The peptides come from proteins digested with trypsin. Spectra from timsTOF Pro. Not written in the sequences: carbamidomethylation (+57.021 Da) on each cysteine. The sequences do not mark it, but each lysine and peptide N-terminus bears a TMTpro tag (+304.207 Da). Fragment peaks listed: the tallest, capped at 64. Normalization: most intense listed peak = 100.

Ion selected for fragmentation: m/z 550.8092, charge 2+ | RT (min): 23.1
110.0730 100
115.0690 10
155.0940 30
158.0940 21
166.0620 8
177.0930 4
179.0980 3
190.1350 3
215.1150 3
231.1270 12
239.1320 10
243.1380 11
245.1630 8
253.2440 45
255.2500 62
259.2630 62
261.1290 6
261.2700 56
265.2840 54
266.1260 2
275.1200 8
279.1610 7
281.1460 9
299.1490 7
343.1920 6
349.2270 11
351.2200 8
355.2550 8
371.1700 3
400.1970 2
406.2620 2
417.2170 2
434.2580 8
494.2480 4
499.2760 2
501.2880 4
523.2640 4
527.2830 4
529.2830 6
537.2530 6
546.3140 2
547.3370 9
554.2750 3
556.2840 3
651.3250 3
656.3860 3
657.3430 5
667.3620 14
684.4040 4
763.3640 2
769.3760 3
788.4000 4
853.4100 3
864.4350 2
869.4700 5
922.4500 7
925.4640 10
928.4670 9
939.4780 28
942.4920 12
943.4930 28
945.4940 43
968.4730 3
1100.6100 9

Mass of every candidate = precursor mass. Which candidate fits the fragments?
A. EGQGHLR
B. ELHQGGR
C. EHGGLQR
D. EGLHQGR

The answer is B.

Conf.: fairly high, 95%
Annotation: Imm-H = 110.07, y1-NH3 = 158.09, y6 = 667.36, precursor = 1100.61, b2 = 547.34, b1 = 434.26, y5-NH3 = 537.25, b5 = 869.47, b3 = 684.40, y5 = 554.28, y2-NH3 = 215.12, y4 = 417.22, y4-NH3 = 400.20, a1 = 406.26